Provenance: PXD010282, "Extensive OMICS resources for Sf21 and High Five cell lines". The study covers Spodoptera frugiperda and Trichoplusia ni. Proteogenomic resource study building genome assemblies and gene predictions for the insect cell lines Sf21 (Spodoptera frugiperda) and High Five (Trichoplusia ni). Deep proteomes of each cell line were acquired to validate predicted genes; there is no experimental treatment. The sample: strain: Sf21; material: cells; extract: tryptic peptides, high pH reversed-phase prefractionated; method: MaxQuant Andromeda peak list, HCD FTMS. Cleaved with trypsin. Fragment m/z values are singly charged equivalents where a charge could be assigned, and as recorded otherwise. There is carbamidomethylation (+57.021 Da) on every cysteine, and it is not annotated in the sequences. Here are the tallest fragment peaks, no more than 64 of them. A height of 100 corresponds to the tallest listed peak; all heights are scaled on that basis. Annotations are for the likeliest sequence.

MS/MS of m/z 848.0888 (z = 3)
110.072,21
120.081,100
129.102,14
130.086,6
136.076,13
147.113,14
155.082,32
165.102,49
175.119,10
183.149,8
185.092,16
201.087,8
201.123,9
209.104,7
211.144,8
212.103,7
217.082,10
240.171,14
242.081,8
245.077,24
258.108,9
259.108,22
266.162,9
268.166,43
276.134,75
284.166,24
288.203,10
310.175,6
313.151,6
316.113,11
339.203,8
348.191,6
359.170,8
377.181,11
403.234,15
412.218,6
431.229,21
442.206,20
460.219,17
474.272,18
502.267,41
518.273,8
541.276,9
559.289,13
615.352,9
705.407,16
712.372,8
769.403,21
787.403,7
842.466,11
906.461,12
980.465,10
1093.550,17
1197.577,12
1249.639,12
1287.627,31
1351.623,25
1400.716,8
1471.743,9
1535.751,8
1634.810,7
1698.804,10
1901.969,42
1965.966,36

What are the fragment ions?
immonium H 110.07
immonium F 120.08
y1-H2O 129.10
y1-NH3 130.09
immonium Y 136.08
y1 147.11
internal PG 155.08
internal TV 201.12
internal AH 209.10
b2-NH3 259.11
y2-H2O 266.16
internal PGI 268.17
b2 276.13
internal IYA 348.19
b3-H2O 359.17
b3 377.18
internal PGIY 431.23
b4-H2O 460.22
internal PGIYA 502.27
b5-H2O 559.29
internal PGIYAI 615.35
y7-CH4SO 705.41
y7 769.40
y8-CH4SO 842.47
y8 906.46
y12-CH4SO 1287.63
y12 1351.62
y13-CH4SO 1400.72
y14-CH4SO 1471.74
y14 1535.75
y15-CH4SO 1634.81
y15 1698.80
y18-CH4SO 1901.97
y18 1965.97

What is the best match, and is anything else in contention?
#1 FQTTVPGIYAIGDCIHGPM(ox)LAHK (99%)